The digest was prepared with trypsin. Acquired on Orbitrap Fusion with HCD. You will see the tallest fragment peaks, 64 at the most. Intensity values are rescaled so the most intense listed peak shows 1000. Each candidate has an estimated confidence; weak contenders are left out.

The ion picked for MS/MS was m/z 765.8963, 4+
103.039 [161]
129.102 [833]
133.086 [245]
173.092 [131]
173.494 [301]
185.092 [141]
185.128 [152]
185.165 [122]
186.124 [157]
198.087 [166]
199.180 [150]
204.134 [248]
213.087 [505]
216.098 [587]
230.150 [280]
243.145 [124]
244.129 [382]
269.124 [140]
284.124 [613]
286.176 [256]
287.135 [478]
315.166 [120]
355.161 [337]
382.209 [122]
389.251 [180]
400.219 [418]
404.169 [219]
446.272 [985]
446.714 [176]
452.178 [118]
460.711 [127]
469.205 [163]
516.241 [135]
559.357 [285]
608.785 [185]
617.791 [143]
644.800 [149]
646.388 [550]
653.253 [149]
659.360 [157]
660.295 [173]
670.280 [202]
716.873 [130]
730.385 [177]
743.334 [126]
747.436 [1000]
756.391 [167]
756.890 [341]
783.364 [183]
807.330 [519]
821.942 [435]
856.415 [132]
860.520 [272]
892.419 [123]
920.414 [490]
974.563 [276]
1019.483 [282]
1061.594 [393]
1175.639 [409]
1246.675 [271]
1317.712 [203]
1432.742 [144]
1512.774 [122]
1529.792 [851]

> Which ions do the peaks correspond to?
747.436	y8
446.272	y5
1529.792	y16
129.102	y1-18
284.124	internal PDA
216.098	internal NT
646.388	y7
807.330	b8
213.087	internal PD
920.414	b9
287.135	internal NTA
821.942	y17^2
400.219	internal NTAL
1175.639	y12
1061.594	y11
756.890	y16-17^2
355.161	internal PDAA
559.357	y6
1019.483	b10
230.150	b2
974.563	y10
860.520	y9
1246.675	y13
286.176	internal TAL
204.134	y2
404.169	b8^2
1317.712	y14
608.785	b12-18^2
389.251	y4
660.295	b7
756.391	y16-18^2
198.087	internal NT-18
469.205	internal PDAAN
659.360	y14^2
186.124	y2-18
185.128	internal AL
644.800	b13-17^2
1432.742	y15
617.791	b12^2
185.092	internal PD-28
269.124	internal NTA-18
516.241	b5
856.415	b9-64
173.092	internal TA
716.873	y15^2
460.711	b9^2
743.334	b8-64
243.145	internal KN
892.419	a9
1512.774	y16-17
315.166	internal VNT

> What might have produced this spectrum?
{"TKNGDSGM[Oxidation]LVNTALLPDAANSNITSIGGKGK": 0.99}

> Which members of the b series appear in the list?
b2, b5, b7, b8, b9, b10 and b12.

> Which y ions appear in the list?
y2, y4, y5, y6, y7, y8, y9, y10, y11, y12, y13, y14, y15, y16 and y17.